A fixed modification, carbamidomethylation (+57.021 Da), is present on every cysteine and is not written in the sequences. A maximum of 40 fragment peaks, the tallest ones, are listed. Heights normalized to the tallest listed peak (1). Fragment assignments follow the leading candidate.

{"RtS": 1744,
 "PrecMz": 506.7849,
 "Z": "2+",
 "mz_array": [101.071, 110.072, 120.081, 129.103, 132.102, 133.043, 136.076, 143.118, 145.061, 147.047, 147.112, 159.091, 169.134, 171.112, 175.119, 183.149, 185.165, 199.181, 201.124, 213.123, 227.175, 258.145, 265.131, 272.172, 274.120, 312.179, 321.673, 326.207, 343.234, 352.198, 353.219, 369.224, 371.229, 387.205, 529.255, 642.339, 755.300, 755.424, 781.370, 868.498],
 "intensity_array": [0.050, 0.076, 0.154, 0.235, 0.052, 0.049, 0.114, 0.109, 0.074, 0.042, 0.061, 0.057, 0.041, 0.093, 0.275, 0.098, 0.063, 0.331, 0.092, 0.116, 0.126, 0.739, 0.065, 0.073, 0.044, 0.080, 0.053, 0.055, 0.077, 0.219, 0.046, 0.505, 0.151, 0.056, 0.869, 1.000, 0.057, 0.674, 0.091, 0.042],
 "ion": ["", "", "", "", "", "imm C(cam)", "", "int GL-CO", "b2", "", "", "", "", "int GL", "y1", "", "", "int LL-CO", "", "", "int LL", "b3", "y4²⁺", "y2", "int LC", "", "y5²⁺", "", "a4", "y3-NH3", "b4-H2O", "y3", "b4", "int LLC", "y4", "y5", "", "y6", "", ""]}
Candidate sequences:
- SGLLLCPPR	confident
Monoisotopic mass: 1011.5535 Da
Precursor error: +1.7 ppm
Share of listed intensity explained: 78%
Bond coverage: 7 of 8
Precursor neutral mass: 1011.555 Da
Order taken from the database: S1-G2

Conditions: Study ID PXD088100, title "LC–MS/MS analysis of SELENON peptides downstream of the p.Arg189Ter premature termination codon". Sample species: Homo sapiens. Experimental condition: strain: HEK293; material: cultured cells; genotype: expressing wild-type SELENON (FLAG-tagged); treatment: sodium selenite; dose: 1 µM; extract: whole-cell lysate, gel-separated. The digestion used trypsin. MS instrument: Q Exactive | fragmentation: HCD.